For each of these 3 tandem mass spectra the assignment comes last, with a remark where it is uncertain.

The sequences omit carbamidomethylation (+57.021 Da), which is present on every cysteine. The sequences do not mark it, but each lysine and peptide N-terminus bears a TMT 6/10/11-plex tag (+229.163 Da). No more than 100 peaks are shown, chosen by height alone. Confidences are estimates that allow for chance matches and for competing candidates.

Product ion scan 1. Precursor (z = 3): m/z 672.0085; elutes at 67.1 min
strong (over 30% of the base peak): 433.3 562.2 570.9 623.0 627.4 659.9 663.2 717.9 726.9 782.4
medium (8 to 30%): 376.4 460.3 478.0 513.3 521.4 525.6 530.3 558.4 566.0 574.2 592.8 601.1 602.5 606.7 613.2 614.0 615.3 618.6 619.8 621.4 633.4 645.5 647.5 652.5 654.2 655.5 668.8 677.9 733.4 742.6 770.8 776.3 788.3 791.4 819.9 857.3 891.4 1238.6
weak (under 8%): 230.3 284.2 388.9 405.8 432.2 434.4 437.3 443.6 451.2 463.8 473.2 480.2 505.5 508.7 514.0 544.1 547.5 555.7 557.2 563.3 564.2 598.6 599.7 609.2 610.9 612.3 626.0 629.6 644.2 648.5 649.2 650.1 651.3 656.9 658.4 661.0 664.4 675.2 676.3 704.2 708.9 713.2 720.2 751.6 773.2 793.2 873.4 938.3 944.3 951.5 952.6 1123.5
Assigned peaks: y1 376.4, y2 433.3, y3 562.2, y4 663.2, y5 776.3, y6 891.4, y8^2 530.3, y9^2 614.0, b4 675.2, b5 788.3, b8 1123.5, b9 1238.6, b9^2 619.8, b10^2 676.3, b11^2 726.9, b12^2 791.4, y6-18 873.4, y8-18^2 521.4, y10-98^2 621.4, b6-98 857.3, b6-17 938.3, b8-98^2 513.3, b9-98^2 570.9, b10-98^2 627.4, b11-98^2 677.9, b11-18^2 717.9, b12-98^2 742.6, b12-18^2 782.4, b13-98^2 770.8, y2 isotope 434.4, y3 isotope 563.3, y4 isotope 664.4
Likeliest peptide: ESTQLS(ph)PADLTEGK
Posterior probability: 99%
Chemical formula: C77[13C]8H143N18[15N]2O33P; Explained intensity: 57%; Bond coverage: 9 of 13; Species: Homo sapiens

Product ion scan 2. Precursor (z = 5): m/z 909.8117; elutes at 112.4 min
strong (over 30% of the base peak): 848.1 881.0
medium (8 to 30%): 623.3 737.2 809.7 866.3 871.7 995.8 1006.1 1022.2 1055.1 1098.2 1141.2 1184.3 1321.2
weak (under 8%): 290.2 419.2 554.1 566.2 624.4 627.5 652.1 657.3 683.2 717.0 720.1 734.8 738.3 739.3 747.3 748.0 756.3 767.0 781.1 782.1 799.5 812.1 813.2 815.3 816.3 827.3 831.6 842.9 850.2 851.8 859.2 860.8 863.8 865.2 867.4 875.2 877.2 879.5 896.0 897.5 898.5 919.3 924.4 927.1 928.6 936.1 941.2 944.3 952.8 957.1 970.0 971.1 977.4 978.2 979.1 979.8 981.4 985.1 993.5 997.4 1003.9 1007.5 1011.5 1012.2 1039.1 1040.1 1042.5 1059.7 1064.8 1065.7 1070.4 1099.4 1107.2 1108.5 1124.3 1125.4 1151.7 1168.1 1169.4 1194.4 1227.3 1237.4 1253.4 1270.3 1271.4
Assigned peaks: y3 419.2, y4 566.2, y5 623.3, y6 737.2, y7 866.3, b13^2 871.7, b19^3 809.7, b20^3 848.1, b21^3 881.0, b25^3 1055.1, b26^3 1098.2, b25-98^3 1022.2, b28^3 or y29^3 1184.3, y5 isotope 624.4, y6 isotope 738.3, y7 isotope 867.4
Likeliest peptide: NPLPNIDHELQELLIDRGEDVPS(ph)EEEEEEENGFEDR picked at isotope +1
Posterior probability: 85%
Alternatives: NPLPNIDHELQELLIDRGEDVPS(ph)EEEEEEEN(deam)GFEDR, probability 10%
The extra dalton could be deamidation or an isotope peak.
Chemical formula: C186[13C]4H293N49[15N]O77P; Explained intensity: 51%; Bond coverage: 11 of 35; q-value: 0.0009; Species: Homo sapiens

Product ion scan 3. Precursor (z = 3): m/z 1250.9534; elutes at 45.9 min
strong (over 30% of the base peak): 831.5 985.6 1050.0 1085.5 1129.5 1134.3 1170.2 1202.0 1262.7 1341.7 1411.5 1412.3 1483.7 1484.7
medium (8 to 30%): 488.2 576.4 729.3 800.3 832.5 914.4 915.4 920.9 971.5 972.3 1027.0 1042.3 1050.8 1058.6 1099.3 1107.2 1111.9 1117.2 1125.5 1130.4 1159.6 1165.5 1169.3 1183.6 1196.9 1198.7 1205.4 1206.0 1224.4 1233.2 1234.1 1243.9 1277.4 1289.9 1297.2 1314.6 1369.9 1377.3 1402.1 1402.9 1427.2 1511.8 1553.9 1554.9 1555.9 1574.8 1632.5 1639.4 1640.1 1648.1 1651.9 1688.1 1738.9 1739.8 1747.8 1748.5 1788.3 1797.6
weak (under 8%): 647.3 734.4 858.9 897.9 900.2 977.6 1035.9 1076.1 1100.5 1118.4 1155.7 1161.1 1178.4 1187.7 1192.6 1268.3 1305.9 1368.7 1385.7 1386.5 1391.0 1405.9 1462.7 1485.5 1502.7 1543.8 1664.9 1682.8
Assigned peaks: y3 576.4, y4 647.3, y5 734.4, y6 831.5, y12 1341.7, y16 1651.9, y22^2 1262.7, b2 488.2, b4 729.3, b5 800.3, b6 914.4, b8 1058.6, b9 1129.5, b12 1368.7, b14^2 920.9, b15^2 985.6, b16^2 1050.0, b20^2 1205.4, b22^2 1277.4, b23^2 1305.9, y13-98 1314.6, y14-98 1385.7, y16-98 1553.9, y17-98 1682.8, y21-98^2 1178.4, y26-98^2 1369.9, b22-18^2 1268.3, b26-98^2 1411.5, b7 or y8-98 971.5, y19^2 or b18^2 1134.3, y14 or b13 1483.7, b31^2 or y31-17^2 1688.1, y6 isotope 832.5, b6 isotope 915.4, b9 isotope 1130.4
Likeliest peptide: EELQANGSAPAADKEEPAAAGSGAAS(ph)PSAAEK picked at isotope +1
Posterior probability: 80%
Alternatives: EELQAN(deam)GSAPAADKEEPAAAGSGAAS(ph)PSAAEK, probability 15%
The extra dalton could be deamidation or an isotope peak.
Species: Homo sapiens

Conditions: Sample from Homo sapiens. Experimental condition: strain: HEK293T; material: cells; extract: phosphopeptide enrichment (Fe-NTA); fraction: 4. Digest: trypsin. The instrument was Orbitrap Fusion Lumos, and the fragmentation method was CID. Fragment m/z values are accurate only to about 0.5.